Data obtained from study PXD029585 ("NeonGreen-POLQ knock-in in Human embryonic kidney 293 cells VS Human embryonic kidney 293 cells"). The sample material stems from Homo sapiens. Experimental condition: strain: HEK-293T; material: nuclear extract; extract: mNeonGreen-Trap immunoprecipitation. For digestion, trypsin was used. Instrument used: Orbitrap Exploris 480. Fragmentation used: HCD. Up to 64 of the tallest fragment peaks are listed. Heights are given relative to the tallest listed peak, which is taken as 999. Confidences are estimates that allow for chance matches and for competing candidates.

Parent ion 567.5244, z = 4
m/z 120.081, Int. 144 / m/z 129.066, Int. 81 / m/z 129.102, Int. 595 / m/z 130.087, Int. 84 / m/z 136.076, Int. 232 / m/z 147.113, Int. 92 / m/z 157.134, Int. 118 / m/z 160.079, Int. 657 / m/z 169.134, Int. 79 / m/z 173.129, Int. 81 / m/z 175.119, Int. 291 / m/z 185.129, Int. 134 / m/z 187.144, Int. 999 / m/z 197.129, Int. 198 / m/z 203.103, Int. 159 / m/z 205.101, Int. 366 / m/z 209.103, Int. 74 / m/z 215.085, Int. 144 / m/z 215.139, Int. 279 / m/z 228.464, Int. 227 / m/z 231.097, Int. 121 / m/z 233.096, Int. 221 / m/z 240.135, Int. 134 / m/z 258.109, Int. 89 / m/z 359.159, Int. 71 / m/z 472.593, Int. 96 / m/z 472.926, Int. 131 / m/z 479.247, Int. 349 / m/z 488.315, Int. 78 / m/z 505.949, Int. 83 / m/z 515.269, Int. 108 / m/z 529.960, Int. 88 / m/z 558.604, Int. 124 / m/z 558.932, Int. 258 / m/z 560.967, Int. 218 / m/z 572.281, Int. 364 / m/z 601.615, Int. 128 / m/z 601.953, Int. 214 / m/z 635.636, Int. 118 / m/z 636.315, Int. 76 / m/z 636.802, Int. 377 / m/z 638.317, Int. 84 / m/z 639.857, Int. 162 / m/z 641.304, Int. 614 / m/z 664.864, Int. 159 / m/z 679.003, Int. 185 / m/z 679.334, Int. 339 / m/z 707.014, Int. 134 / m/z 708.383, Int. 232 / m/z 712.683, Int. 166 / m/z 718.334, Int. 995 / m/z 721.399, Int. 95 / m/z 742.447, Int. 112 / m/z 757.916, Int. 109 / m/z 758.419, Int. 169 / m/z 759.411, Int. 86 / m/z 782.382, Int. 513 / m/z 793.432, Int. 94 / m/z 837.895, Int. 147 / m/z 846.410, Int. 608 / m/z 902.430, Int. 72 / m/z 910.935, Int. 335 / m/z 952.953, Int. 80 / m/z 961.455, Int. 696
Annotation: 136.076 = immonium Y, 175.119 = y1, 187.144 = int(TI-CO), 197.129 = int(TI-H2O), 203.103 = int(TE-CO), 205.101 = a2, 215.085 = b2-H2O, 215.139 = int(TI), 231.097 = int(TE), 233.096 = b2, 258.109 = int(EQ), 359.159 = int(TEQ), 479.247 = y7++, 572.281 = y9++, 636.802 = y10++, 641.304 = y15+++, 679.003 = y16+++, 679.334 = y16+++ 13C, 712.683 = y17+++, 718.334 = y11++, 782.382 = y12++, 837.895 = y13-NH3++, 846.410 = y13++, 910.935 = y14++, 961.455 = y15++
Putative peptide: MTITEQKYEGEYRYVNSR 0.99
PTMs: none
Chemical formula: C98H151N27O33S
Mass error: -0.1 ppm
Intensity explained: 60%
Bond coverage: 11 of 17
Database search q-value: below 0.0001
Species: Homo sapiens
Order not fixed by the main ion series: G10-E11, Y12-S17